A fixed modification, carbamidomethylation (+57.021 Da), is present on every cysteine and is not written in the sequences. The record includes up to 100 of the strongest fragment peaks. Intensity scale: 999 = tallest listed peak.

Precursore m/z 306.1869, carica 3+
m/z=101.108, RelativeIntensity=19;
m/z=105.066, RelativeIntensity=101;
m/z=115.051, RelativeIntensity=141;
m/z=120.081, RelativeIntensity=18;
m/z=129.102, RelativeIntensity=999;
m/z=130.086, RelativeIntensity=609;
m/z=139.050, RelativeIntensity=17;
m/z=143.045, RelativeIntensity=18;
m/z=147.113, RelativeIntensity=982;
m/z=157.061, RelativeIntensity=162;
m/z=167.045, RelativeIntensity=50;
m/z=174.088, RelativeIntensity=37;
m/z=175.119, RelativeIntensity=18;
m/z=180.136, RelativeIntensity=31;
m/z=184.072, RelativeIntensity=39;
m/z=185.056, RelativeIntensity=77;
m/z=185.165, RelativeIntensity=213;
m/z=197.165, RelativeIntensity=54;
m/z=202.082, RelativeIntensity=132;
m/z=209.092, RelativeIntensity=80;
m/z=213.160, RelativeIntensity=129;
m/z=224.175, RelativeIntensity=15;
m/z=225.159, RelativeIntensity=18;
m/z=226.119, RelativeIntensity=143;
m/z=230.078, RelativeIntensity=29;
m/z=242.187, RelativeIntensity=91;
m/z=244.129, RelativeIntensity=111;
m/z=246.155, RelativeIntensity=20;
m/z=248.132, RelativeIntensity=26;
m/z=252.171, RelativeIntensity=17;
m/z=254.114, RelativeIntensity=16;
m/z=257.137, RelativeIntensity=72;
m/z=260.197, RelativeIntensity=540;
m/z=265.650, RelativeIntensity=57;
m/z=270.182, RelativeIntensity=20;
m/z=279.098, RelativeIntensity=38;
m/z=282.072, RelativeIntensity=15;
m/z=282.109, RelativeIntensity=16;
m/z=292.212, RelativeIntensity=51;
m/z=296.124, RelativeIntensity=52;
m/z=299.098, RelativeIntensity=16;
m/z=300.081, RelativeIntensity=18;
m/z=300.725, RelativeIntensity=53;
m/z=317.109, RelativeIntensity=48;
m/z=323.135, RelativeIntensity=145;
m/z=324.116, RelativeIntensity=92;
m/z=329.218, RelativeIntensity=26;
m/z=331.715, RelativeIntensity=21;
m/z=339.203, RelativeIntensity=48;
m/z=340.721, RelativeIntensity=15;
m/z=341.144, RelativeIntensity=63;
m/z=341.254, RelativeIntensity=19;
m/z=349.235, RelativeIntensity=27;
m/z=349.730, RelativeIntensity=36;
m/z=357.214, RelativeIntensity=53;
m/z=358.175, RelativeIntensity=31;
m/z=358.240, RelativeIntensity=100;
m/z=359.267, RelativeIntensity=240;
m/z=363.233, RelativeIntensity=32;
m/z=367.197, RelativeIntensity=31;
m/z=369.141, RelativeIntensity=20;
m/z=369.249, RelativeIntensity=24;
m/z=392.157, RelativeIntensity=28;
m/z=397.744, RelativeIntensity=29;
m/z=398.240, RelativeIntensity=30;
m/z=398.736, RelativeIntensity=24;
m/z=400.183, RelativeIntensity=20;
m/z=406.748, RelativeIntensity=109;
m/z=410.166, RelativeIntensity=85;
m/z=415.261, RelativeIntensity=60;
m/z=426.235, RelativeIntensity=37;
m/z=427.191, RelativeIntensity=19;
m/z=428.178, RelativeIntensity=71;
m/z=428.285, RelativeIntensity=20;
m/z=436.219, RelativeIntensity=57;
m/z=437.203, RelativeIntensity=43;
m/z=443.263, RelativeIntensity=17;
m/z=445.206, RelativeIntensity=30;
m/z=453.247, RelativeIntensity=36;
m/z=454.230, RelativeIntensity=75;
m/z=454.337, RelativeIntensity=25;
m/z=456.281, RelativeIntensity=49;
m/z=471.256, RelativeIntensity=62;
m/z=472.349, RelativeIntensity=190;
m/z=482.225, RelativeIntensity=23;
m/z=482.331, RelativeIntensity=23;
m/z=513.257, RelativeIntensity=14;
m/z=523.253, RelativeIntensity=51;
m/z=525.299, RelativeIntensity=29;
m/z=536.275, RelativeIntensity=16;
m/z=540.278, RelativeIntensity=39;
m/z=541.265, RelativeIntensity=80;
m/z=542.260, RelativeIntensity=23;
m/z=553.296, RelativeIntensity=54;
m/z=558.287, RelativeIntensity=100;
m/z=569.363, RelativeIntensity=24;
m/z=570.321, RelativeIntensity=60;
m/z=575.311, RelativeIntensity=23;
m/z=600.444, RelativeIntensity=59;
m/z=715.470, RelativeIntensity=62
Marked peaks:
mz,ion
101.11,immonium K
129.10,y1-H2O+
130.09,y1-NH3+
147.11,y1+
174.09,a2+
180.14,y3++
184.07,b2-H2O+
185.06,b2-NH3+
185.17,internal LV-CO
202.08,b2+
213.16,internal LV
230.08,internal ND
242.19,y2-H2O+
244.13,internal DK
260.20,y2+
292.21,y5-NH3++
299.10,b3-H2O+
300.08,b3-NH3+
300.73,y5++
317.11,b3+
341.25,y3-H2O+
349.24,y6-H2O++
349.73,y6-NH3++
357.21,internal DKL
358.18,internal NDK
358.24,y6++
359.27,y3+
406.75,y7-NH3++
415.26,y7++
427.19,b4-H2O+
428.18,b4-NH3+
445.21,b4+
454.34,y4-H2O+
456.28,internal DKLV
471.26,internal NDKL
472.35,y4+
540.28,b5-H2O+
541.27,b5-NH3+
558.29,b5+
600.44,y5+
715.47,y6+
Best hit: SNDKLVIK
Match confidence: very high, 99%
PTMs: none | Calculated monoisotopic mass: 915.5389 Da | Explained intensity: 69% | Bond coverage: 7 of 7 | From protein: Large ribosomal subunit protein uL10 (rplJ, Q2SU17) | Location: 101-108 | Taxon: Burkholderia thailandensis | Residues whose order the peaks leave open: none

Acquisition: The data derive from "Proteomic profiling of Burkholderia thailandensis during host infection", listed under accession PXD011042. The study covers Homo sapiens and Burkholderia thailandensis. Conditions of this sample: extract: total lysate (input); fraction: gel band 9. The digestion used trypsin. Analysis was carried out on Q Exactive.